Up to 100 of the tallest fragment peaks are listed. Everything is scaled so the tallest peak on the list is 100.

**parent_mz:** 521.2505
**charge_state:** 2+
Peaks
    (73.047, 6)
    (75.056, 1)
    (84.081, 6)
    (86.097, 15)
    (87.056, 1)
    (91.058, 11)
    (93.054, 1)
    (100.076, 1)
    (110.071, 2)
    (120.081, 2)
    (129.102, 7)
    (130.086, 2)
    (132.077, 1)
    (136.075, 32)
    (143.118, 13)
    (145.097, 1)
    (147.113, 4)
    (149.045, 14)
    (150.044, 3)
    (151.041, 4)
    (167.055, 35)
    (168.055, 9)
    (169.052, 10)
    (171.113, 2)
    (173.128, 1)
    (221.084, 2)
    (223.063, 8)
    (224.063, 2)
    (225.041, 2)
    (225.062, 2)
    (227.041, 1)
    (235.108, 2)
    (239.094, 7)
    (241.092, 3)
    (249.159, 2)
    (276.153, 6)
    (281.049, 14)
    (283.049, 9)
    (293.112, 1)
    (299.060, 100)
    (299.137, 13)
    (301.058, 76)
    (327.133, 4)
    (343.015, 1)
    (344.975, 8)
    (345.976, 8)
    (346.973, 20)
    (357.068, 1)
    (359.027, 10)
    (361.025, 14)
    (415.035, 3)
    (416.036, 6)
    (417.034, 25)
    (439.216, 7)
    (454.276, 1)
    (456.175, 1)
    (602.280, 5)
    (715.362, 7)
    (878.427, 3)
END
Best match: YYIYYEK
Certainty: 0.99
Molecular formula: C53H68N8O14; Theoretical neutral mass: 1040.4855 Da; Share of listed intensity explained: 20%; From protein: Protein involved in gliding motility SprD (SAMN05444388_108159, A0A1M5RII7); Measured neutral mass: 1040.486 Da
Explained peaks:
147.113: y1
276.153: y2
439.216: y3
602.280: y4
715.362: y5
878.427: y6
327.133: b2
129.102: y1-18
130.086: y1-17
299.137: a2
84.081: imm K-17
86.097: imm L/I
136.075: imm Y

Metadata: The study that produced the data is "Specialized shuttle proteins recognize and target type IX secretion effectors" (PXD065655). The sample material stems from Flavobacterium johnsoniae. Recorded for this sample: strain: CJ1827 (streptomycin-resistant derivative of ATCC 17061); material: cell lysate; medium: Casitone Yeast Extract (CYE); extract: anti-GFP co-immunoprecipitation after DSSO cross-linking. The proteins had been digested by trypsin. MS/MS acquired on Q Exactive Plus. Processing: isotope clusters collapsed and converted to charge 1; other peaks left as measured.